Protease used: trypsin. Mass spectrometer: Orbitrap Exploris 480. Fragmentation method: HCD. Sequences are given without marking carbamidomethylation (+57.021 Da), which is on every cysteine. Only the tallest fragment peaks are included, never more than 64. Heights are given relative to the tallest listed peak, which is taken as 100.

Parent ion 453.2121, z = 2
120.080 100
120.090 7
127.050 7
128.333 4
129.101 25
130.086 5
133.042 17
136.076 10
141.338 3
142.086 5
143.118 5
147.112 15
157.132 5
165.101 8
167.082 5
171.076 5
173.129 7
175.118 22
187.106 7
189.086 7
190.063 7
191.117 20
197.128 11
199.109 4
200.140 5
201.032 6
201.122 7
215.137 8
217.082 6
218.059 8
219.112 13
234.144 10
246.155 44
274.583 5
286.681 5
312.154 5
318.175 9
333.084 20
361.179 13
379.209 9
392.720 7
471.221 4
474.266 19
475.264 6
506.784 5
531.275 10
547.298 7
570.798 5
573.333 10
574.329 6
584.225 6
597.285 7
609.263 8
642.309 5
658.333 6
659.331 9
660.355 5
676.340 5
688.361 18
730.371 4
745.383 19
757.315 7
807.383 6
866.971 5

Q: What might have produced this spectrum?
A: CGDVLDAR [99%]

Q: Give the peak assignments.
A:
133.042,a(1)
175.118,y(1)
190.063,a(2)
218.059,b(2)
246.155,y(2)
333.084,b(3)
361.179,y(3)
474.266,y(4)
573.333,y(5)
688.361,y(6)
745.383,y(7)

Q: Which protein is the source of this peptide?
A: rRNA biogenesis protein RRP5 (let-716, Q18038), residues 428 to 435.

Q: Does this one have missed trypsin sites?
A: Zero missed sites.

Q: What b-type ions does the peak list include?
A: b2 and b3.

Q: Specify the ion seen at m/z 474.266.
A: The peak at m/z 474.266 is y(4): the last 4 residues (LDAR), charge 1+.